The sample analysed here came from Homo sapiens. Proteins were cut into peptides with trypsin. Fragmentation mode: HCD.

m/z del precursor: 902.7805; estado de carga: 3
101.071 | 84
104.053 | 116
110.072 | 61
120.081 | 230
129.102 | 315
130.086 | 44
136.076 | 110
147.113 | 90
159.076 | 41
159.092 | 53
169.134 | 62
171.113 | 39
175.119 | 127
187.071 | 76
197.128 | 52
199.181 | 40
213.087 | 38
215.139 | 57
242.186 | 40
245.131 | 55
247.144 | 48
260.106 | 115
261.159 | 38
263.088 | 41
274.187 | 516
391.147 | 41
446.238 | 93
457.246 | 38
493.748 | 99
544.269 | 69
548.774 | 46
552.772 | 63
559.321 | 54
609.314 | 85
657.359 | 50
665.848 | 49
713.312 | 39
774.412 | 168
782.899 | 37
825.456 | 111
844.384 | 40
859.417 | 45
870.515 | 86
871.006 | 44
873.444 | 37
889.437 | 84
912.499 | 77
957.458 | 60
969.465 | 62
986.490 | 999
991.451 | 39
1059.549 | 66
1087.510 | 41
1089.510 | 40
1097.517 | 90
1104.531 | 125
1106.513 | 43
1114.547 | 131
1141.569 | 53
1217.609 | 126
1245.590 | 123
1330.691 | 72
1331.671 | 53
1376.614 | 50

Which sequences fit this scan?
IKSENGEQAFLLMMQPDNTIGDVR
Probability: 99%

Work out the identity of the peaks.
101.07: immonium Q | 104.05: immonium M | 120.08: immonium F | 159.08: int(GE-CO) | 171.11: int(IG) | 175.12: y1 | 187.07: int(GE) | 197.13: int(TI-H2O) | 213.09: int(PD) | 215.14: int(TI) | 242.19: b2 | 245.13: int(LM) | 260.11: int(MQ) | 261.16: int(FL) | 263.09: int(MM) | 274.19: y2 | 391.15: int(MMQ) | 446.24: y4 | 493.75: y9^2 | 548.77: y10-H2O^2 | 552.77: b10^2 | 559.32: y5 | 609.31: b11^2 | 665.85: b12^2 | 774.41: y7 | 889.44: y8 | 957.46: b9 | 969.47: y9-NH3 | 986.49: y9 | 1087.51: b10-NH3 | 1097.52: y10-NH3 | 1104.53: b10 | 1114.55: y10 | 1217.61: b11 | 1245.59: y11 | 1330.69: b12 | 1376.61: y12

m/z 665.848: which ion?
The peak at m/z 665.848 belongs to b12^2, i.e. the first 12 residues (IKSENGEQAFLL), charge 2+.

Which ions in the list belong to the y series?
y1, y2, y4, y5, y7, y8, y9, y10, y11 and y12.

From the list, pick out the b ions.
b2, b9, b10, b11 and b12.

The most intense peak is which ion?
The signal at m/z 986.490 is annotated y9: the last 9 residues (PDNTIGDVR), charge 1+.